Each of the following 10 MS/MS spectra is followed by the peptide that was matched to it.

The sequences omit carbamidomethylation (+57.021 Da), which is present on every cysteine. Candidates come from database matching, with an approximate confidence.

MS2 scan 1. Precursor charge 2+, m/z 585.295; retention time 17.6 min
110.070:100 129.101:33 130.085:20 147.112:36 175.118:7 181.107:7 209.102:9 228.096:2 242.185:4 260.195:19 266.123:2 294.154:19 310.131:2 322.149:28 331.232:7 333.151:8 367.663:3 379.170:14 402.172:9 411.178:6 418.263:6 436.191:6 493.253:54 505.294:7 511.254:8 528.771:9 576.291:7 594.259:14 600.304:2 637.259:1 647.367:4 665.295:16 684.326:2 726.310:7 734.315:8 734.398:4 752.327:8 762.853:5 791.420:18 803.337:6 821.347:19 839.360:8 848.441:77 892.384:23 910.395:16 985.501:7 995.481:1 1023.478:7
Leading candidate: (ac)-AAHGGSAASSALK
Match confidence: 99%
Interpreted peaks: 110.07 -> imm H | 848.44 -> y10 | 493.25 -> y11++ | 147.11 -> y1 | 129.10 -> y1-H2O | 322.15 -> b3 | 892.38 -> b11-H2O | 130.09 -> y1-NH3 | 294.15 -> a3 | 260.20 -> y2 | 821.35 -> b10-H2O | 791.42 -> y9 | 910.40 -> b11 | 665.30 -> b8 | 594.26 -> b7 | 379.17 -> b4 | 209.10 -> int. AH | 528.77 -> y12++ | 839.36 -> b10 | 333.15 -> b8++ | 752.33 -> b9 | 734.32 -> b9-H2O | 181.11 -> int. AH-CO | 1023.48 -> b12 | 985.50 -> y11 | 331.23 -> y3 | 576.29 -> p-H2O++ | 505.29 -> y5 | 411.18 -> b10-H2O++ | 436.19 -> b5 | 418.26 -> y4 | 734.40 -> y8 | 647.37 -> y7 | 242.19 -> y2-H2O | 367.66 -> b9-H2O++ | 266.12 -> int. AHG | 995.48 -> a12

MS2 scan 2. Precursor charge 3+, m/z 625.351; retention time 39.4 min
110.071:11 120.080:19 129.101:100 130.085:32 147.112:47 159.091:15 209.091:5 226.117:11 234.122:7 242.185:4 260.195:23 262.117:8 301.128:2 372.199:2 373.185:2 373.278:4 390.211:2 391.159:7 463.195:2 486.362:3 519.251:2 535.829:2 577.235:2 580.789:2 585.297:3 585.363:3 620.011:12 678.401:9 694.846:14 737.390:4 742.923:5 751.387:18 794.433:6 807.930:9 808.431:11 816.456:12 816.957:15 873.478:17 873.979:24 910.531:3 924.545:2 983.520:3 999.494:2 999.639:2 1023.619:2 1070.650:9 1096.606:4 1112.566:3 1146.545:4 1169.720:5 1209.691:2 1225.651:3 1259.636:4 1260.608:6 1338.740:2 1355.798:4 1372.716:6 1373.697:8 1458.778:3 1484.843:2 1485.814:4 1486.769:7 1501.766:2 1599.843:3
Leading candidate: KNFEWVAERVELLLK
Match confidence: 99%
Interpreted peaks: 129.10 -> y1-H2O | 147.11 -> y1 | 130.09 -> y1-NH3 | 873.98 -> y14++ 13C | 260.20 -> y2 | 120.08 -> imm F | 751.39 -> b12++ | 873.48 -> y14++ | 816.96 -> y13++ 13C | 159.09 -> imm W | 694.85 -> b11++ | 816.46 -> y13++ | 808.43 -> b13++ 13C | 226.12 -> b2-NH3 | 807.93 -> b13++ | 1070.65 -> y9 | 678.40 -> y11++ | 262.12 -> int. NF | 391.16 -> int. NFE | 234.12 -> int. NF-CO | 1169.72 -> y10 | 742.92 -> y12++ | 242.19 -> y2-H2O | 1259.64 -> b10 | 373.28 -> y3 | 1355.80 -> y11 | 486.36 -> y4 | 585.36 -> y10++ | 373.19 -> b3-NH3 | 1484.84 -> y12 | 463.20 -> int. FEW | 535.83 -> y9++ | 519.25 -> b4 | 577.24 -> int. NFEW | 1501.77 -> b12 | 580.79 -> b9++ | 372.20 -> b3-H2O | 390.21 -> b3

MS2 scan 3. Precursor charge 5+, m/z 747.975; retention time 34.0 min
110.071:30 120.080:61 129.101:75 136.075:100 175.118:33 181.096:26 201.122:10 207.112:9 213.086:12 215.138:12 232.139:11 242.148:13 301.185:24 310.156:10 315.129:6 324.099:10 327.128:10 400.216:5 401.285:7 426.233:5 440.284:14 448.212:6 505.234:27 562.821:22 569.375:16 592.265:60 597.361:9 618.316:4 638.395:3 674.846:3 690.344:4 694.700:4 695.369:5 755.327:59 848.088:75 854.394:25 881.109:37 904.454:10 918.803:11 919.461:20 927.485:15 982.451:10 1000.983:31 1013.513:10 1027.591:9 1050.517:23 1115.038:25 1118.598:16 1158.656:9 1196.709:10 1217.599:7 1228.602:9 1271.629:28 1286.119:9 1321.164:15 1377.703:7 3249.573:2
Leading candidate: AATTVEHLAIQCHWSQRPAVIGDVLQVYSGSEGR
Match confidence: 90%
Interpreted peaks: 136.08 -> imm Y | 848.09 -> b23+++ | 592.27 -> y6 | 755.33 -> y7 | 881.11 -> b24+++ | 175.12 -> y1 | 110.07 -> imm H | 1271.63 -> b23++ | 505.23 -> y5 | 181.10 -> y3++ | 854.39 -> y8 | 1321.16 -> b24++ | 440.28 -> int. VLQV | 242.15 -> int. IQ | 232.14 -> y2 | 918.80 -> b25+++ | 201.12 -> int. TV | 982.45 -> y9 | 1377.70 -> b25++ | 448.21 -> y4 | 426.23 -> b5-H2O

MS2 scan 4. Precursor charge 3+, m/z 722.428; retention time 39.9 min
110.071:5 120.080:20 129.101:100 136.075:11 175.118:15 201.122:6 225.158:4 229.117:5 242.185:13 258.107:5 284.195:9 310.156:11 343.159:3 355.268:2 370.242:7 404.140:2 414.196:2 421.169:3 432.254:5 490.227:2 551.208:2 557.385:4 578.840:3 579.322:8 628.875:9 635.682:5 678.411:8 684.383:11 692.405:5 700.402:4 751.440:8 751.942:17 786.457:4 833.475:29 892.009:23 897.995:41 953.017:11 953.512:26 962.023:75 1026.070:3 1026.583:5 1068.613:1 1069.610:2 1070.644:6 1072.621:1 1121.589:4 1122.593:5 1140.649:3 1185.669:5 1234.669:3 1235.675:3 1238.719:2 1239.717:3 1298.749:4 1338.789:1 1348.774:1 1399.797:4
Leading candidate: LGLVGVNLTLDGVKSWLKPR
Match confidence: 90%
Interpreted peaks: 892.01 -> y16++ | 175.12 -> y1 | 284.20 -> b3 | 1070.64 -> y9 | 1185.67 -> y10 | 786.46 -> y6 | 1399.80 -> y12 | 700.40 -> y12++ | 1298.75 -> y11

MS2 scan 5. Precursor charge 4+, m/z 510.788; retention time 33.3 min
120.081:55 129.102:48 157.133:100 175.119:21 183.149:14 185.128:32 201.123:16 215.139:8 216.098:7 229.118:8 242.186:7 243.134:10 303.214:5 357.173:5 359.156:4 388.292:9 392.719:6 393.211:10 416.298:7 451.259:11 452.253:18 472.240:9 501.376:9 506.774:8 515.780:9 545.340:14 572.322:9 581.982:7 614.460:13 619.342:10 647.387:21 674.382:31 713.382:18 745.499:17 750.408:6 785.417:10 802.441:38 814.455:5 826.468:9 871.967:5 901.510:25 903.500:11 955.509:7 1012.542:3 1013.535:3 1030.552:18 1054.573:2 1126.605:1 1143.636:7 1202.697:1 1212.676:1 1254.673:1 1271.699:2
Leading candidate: ALLDKDLQIEVQEELKR
Match confidence: 99%
Interpreted peaks: 157.13 -> a2 | 802.44 -> y6 | 185.13 -> b2 | 674.38 -> y5 | 901.51 -> y7 | 175.12 -> y1 | 1030.55 -> y8 | 201.12 -> int. LD-CO | 545.34 -> y4 | 451.26 -> y7++ | 393.21 -> y6-NH3++ | 785.42 -> y6-NH3 | 619.34 -> y15+++ | 243.13 -> int. IE | 572.32 -> y9++ | 515.78 -> y8++ | 472.24 -> int. LDKD | 506.77 -> y8-H2O++ | 215.14 -> int. IE-CO | 229.12 -> int. LD | 242.19 -> int. LK | 416.30 -> y3 | 1143.64 -> y9 | 392.72 -> y6-H2O++ | 750.41 -> y12++ | 814.46 -> y13++ | 871.97 -> y14++ | 303.21 -> y2 | 359.16 -> int. DKD | 1012.54 -> y8-H2O | 1013.54 -> y8-NH3 | 1271.70 -> y10 | 1254.67 -> y10-NH3 | 1126.61 -> y9-NH3

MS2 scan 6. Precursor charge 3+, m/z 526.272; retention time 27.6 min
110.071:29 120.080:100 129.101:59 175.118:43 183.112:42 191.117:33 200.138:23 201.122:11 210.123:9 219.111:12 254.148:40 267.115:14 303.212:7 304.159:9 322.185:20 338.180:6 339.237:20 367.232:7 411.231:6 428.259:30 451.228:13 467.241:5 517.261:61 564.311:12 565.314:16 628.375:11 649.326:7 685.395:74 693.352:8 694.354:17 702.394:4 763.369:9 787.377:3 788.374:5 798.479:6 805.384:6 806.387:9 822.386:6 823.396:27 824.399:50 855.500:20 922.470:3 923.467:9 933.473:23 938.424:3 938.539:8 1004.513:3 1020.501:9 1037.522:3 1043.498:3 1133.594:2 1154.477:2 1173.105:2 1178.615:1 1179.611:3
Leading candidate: AFAGPLSPAKAEDFR
Match confidence: 85%
Interpreted peaks: 120.08 -> imm F | 175.12 -> y1 | 191.12 -> a2 | 933.47 -> y8 | 322.19 -> y2 | 219.11 -> b2 | 1020.50 -> y9 | 467.24 -> y8++ | 1133.59 -> y10

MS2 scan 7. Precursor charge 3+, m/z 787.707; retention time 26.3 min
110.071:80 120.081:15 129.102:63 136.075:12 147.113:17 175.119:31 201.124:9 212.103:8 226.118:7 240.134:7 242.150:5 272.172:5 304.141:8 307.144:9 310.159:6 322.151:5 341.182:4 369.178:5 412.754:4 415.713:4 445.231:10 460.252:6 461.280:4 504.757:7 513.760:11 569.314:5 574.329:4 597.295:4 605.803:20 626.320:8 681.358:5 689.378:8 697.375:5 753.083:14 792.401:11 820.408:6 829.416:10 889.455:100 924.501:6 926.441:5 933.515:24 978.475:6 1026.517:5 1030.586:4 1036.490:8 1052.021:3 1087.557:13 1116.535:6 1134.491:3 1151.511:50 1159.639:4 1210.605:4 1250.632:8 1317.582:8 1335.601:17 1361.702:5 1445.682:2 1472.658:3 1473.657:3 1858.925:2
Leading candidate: RAAYLNMSEDPSHPSMALNTR
Match confidence: 90%
Interpreted peaks: 889.46 -> y8 | 110.07 -> imm H | 1151.51 -> b10 | 175.12 -> y1 | 605.80 -> y11++ | 1335.60 -> b12 | 136.08 -> imm Y | 513.76 -> y9++ | 792.40 -> y7 | 445.23 -> y8++ | 689.38 -> b6 | 1317.58 -> b12-H2O | 304.14 -> int. PSH-H2O | 1036.49 -> b9 | 504.76 -> y9-H2O++ | 820.41 -> b7 | 1026.52 -> y9 | 322.15 -> int. PSH | 574.33 -> y5 | 1210.61 -> y11 | 597.30 -> y11-NH3++ | 1473.66 -> b13 13C | 1134.49 -> b10-NH3 | 1472.66 -> b13

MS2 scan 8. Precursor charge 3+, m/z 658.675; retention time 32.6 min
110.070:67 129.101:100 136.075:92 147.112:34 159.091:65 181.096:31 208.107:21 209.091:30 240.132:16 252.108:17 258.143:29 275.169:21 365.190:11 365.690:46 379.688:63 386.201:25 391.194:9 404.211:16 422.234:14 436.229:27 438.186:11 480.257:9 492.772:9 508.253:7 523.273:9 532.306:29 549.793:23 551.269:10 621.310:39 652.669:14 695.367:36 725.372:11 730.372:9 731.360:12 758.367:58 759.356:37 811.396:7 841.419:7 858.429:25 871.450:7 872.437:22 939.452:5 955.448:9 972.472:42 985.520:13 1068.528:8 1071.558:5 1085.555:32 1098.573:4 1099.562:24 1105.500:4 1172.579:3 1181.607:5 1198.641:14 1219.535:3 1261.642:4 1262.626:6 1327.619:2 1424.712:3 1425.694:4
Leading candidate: QPLWNHLLNYYKEQK
Match confidence: 99%
Interpreted peaks: 129.10 -> y1-H2O | 136.08 -> imm Y | 110.07 -> imm H | 159.09 -> imm W | 379.69 -> b6-H2O++ | 758.37 -> b6-H2O | 972.47 -> y7 | 621.31 -> b5-H2O | 759.36 -> b6-NH3 | 695.37 -> y5 | 147.11 -> y1 | 1085.56 -> y8 | 209.09 -> b2-NH3 | 532.31 -> y4 | 258.14 -> y2-NH3 | 436.23 -> b7-H2O++ | 858.43 -> y6 | 386.20 -> y3-H2O | 1099.56 -> b9-NH3 | 549.79 -> b9-H2O++ | 872.44 -> b7-NH3 | 208.11 -> b2-H2O | 275.17 -> y2 | 252.11 -> int. NH | 404.21 -> y3 | 1198.64 -> y9 | 652.67 -> p-H2O+++ | 985.52 -> b8-NH3 | 725.37 -> y11++ | 365.19 -> int. NHL | 438.19 -> int. WNH | 551.27 -> int. LWNH | 955.45 -> y7-NH3 | 391.19 -> int. LNY | 492.77 -> b8-H2O++ | 1068.53 -> y8-NH3 | 871.45 -> b7-H2O | 508.25 -> b4-NH3 | 1262.63 -> b10-NH3 | 1181.61 -> y9-NH3 | 1098.57 -> b9-H2O | 1425.69 -> b11-NH3 | 1261.64 -> b10-H2O | 1424.71 -> b11-H2O

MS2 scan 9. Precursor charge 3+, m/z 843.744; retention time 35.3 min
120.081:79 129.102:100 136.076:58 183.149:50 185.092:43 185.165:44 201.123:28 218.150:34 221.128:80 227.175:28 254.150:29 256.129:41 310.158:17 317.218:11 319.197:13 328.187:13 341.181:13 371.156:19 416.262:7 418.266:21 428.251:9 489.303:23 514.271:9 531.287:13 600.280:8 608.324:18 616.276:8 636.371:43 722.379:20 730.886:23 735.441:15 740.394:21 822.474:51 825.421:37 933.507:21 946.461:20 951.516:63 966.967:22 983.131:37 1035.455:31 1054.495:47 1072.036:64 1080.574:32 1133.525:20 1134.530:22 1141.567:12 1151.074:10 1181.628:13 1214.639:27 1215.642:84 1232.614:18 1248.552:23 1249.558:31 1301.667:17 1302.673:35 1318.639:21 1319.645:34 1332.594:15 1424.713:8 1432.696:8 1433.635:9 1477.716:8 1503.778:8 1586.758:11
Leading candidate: TFTFDHVADVDTTQESVFATVAK
Match confidence: 90%
Interpreted peaks: 129.10 -> y1-H2O | 221.13 -> a2 | 120.08 -> imm F | 951.52 -> y9 | 822.47 -> y8 | 636.37 -> y6 | 218.15 -> y2 | 1249.56 -> b11 13C | 201.12 -> y2-NH3 | 489.30 -> y5 | 1248.55 -> b11 | 1134.53 -> b10 13C | 933.51 -> y9-H2O | 418.27 -> y4 | 1133.53 -> b10 | 735.44 -> y7 | 531.29 -> y10-H2O++ | 317.22 -> y3

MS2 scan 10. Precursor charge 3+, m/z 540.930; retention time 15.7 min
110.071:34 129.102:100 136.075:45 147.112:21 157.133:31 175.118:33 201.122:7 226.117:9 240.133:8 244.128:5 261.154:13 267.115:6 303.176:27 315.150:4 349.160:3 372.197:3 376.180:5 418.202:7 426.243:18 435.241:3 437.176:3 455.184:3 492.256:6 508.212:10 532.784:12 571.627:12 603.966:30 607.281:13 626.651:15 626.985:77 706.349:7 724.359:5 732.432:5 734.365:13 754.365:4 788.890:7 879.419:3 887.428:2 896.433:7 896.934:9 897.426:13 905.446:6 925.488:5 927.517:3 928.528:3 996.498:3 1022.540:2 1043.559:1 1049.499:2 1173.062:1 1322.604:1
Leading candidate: ESHTAVVYTEKDNK
Match confidence: 99%
Interpreted peaks: 129.10 -> y1-H2O | 136.08 -> imm Y | 110.07 -> imm H | 147.11 -> y1 | 261.15 -> y2 | 734.37 -> y6 | 897.43 -> y7 | 607.28 -> b6-H2O | 508.21 -> b5-H2O | 706.35 -> b7-H2O | 724.36 -> b7 | 244.13 -> y2-NH3 | 376.18 -> y3 | 437.18 -> b4-H2O | 455.18 -> b4 | 996.50 -> y8 | 879.42 -> y7-H2O | 887.43 -> b8

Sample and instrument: Sample organism: Homo sapiens. Enzyme: trypsin. The peptide ions were fragmented by HCD.